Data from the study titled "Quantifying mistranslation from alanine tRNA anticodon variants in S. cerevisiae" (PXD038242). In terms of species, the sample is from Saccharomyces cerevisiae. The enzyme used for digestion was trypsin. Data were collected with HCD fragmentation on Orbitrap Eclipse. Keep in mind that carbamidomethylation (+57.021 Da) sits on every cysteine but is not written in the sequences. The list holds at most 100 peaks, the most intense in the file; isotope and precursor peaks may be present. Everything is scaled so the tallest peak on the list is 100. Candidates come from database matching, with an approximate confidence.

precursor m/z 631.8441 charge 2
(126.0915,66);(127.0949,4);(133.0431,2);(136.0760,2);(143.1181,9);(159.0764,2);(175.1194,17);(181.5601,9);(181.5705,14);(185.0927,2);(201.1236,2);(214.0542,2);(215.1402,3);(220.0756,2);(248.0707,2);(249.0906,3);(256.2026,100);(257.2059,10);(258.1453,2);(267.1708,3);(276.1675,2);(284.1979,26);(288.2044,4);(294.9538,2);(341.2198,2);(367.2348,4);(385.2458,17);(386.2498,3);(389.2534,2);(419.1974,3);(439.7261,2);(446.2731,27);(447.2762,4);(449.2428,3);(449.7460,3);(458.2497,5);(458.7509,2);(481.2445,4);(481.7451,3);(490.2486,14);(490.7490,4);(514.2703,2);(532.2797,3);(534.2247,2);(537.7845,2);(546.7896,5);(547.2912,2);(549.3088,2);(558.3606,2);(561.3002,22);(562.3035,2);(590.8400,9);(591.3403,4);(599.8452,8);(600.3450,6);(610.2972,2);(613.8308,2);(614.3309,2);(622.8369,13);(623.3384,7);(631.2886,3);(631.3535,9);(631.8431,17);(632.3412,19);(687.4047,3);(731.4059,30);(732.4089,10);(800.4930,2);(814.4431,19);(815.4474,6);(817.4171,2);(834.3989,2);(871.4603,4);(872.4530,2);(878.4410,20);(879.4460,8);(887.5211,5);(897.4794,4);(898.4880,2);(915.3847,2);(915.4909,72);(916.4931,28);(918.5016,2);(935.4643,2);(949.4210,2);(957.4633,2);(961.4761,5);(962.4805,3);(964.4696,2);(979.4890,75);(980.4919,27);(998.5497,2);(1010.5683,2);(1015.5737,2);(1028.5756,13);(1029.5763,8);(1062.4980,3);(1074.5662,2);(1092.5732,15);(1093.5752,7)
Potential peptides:
- K(ac)LTM(ox)K(ac)DGTIR	good
Modifications: acetylation on K1, oxidation on M4 and acetylation on K5
Elemental formula: C53H95N15O18S
Theoretical neutral mass: 1261.6700 Da
Explained intensity: 86%
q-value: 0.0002
Measured neutral mass: 1261.674 Da
Fragment matches: y1 175.1194, y2 288.2044, y3 389.2534, y4 446.2731, y5 561.3002, y6 731.4059, y7 878.4410, y7++ 439.7261, y8 979.4890, y8++ 490.2486, y9 1092.5732, y9++ 546.7896, b2 284.1979, b3 385.2458, b4 532.2797, b6 817.4171, y7-CH4SO 814.4431, y8-CH4SO 915.4909, y8-H2O 961.4761, y8-CH4SO++ 458.2497, y8-H2O++ 481.2445, y9-CH4SO 1028.5756, y9-H2O 1074.5662, y9-H2O++ 537.7845, b2-NH3 267.1708, b3-H2O 367.2348, b4-H2O 514.2703, a1 143.1181, a2 256.2026, parent-CH4SO++ 599.8452, parent-H2O++ 622.8369, parent++ 631.8431, GT internal 159.0764, LT internal 215.1402, TM(ox) internal 249.0906, TM(ox)K(ac) internal 419.1974, TM(ox)K(ac)D internal 534.2247, immonium K(ac)-NH3 126.0915, immonium K(ac)-NH3 isotope 127.0949, a2 isotope 257.2059, b3 isotope 386.2498, y4 isotope 447.2762, y8-CH4SO++ isotope 458.7509, y8-H2O++ isotope 481.7451, y8++ isotope 490.7490, y9++ isotope 547.2912, y5 isotope 562.3035, parent-CH4SO++ isotope 600.3450, parent-H2O++ isotope 623.3384, parent++ isotope 632.3412, y6 isotope 732.4089, y7-CH4SO isotope 815.4474, y7 isotope 879.4460, y8-CH4SO isotope 916.4931, y8-H2O isotope 962.4805, y8 isotope 980.4919, y9-CH4SO isotope 1029.5763, y9 isotope 1093.5752